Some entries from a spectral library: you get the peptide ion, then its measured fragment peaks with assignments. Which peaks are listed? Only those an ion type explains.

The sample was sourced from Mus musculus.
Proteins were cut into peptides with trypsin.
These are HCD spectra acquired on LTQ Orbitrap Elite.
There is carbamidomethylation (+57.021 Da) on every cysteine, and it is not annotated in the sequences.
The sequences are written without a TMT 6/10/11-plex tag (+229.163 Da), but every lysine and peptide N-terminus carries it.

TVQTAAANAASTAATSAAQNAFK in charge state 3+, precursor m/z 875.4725
230.170 999 whole tag
257.124 211 internal AAN
314.148 67 internal AQN
328.163 65 internal AAAN
331.220 115 b1
376.275 453 y1
430.289 137 b2
523.343 265 y2
558.345 176 b3
594.388 137 y3
641.387 86 b4-H2O
642.373 82 b4-NH3
659.396 217 b4
708.424 176 y4
730.433 384 b5
801.460 384 b6
836.490 95 y5
872.498 338 b7
907.521 108 y6
978.559 71 y7
986.546 113 b8
1057.597 110 b9
1128.624 88 b10
Certainty: 0.99

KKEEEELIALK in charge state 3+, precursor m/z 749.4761
230.170 999 whole tag
376.276 424 y1
472.841 57 b2^2
489.361 278 y2
537.367 111 b3^2
560.398 446 y3
587.424 90 b1
601.890 134 b4^2
666.412 248 b5^2
673.481 183 y4
730.932 928 b6^2
778.462 55 b7-H2O^2
786.569 112 y5
787.469 521 b7^2
844.018 303 b8^2
879.533 218 b9^2
915.607 84 y6
936.079 64 b10^2
1044.657 92 y7
1173.693 75 y8
1460.840 82 b6
1573.946 80 b7
Certainty: 0.99